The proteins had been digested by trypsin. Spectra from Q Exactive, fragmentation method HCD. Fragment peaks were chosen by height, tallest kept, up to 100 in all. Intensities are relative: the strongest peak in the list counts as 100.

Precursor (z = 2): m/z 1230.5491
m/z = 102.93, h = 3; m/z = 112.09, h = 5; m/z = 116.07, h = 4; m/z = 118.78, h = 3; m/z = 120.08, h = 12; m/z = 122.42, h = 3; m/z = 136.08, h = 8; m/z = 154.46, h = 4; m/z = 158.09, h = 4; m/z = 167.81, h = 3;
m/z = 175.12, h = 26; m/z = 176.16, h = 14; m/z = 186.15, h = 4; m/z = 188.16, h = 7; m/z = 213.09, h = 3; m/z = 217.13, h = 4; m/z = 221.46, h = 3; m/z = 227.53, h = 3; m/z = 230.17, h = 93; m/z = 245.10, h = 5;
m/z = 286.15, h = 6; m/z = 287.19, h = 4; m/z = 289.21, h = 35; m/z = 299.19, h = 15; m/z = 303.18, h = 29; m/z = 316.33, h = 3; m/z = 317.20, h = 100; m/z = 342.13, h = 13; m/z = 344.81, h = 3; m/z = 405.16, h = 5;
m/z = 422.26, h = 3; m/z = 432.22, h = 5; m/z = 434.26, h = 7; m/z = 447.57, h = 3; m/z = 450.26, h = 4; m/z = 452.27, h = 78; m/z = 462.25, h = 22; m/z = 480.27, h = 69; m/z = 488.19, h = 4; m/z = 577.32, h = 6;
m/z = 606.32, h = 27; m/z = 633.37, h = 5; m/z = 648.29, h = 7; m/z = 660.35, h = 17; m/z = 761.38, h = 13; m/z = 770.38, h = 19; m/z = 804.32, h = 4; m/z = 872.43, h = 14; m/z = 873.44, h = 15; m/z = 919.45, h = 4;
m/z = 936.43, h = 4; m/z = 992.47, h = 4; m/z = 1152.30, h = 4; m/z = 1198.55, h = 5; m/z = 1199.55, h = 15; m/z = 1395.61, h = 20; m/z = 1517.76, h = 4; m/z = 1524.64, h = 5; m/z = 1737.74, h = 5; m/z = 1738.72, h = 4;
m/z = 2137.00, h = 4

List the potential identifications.
(+229.16)-SYPM(+15.99)PDEPFC(+57.02)TELSEEQR
Probability correct: 0.99

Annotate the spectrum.
112.09 is imm(R-NH3), 120.08 is imm(F), 136.08 is imm(Y), 158.09 is y1-NH3, 175.12 is y1, 213.09 is int(PD), 230.17 is cleaved tag, 245.10 is int(PM(+15.99)), 286.15 is y2-NH3, 289.21 is a1, 303.18 is y2, 317.20 is b1, 342.13 is int(PDE), 405.16 is int(PFC(+57.02)), 432.22 is y3, 452.27 is a2, 462.25 is b2-H2O, 480.27 is b2, 577.32 is b3, 648.29 is y5, 660.35 is b4-CH4SO, 761.38 is y6, 872.43 is b6-CH4SO, 873.44 is b6-CH4SO iso1, 936.43 is b6, 1198.55 is prec-CH4SO^2+, 1395.61 is y11

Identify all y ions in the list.
y1, y2, y3, y5, y6 and y11.

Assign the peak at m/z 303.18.
Identity of m/z 303.18: y2 - the last 2 residues (QR), charge 1+.

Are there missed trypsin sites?
No.